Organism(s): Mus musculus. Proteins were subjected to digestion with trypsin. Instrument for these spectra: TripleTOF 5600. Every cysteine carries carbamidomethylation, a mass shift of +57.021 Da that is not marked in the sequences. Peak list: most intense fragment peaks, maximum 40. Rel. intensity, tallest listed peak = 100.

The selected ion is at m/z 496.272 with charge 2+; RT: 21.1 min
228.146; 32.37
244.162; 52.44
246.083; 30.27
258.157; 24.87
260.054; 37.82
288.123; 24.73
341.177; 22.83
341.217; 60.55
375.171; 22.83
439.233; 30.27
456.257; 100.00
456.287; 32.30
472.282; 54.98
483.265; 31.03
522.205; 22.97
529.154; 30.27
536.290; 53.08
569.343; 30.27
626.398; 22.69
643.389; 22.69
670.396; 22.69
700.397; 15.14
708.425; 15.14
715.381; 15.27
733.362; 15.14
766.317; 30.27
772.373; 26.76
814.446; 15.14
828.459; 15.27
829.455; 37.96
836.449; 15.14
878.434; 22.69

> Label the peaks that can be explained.
mz,ion
536.290,y4
228.146,b2 +RA
456.257,b4 +LD
569.343,b5 +L
670.396,b6 +T
258.157,y2-CH4SO
700.397,y6-CH4SO
439.233,b4-NH3

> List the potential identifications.
RALDLTM[+15.9949]R (98%)

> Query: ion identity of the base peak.
m/z 456.257 represents b4, namely the first 4 residues (RALD), charge 1+.

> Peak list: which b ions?
b2, b4, b5 and b6.

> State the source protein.
Cytochrome b-c1 complex subunit 7 (Uqcrb, Q9D855), residues 65 to 72.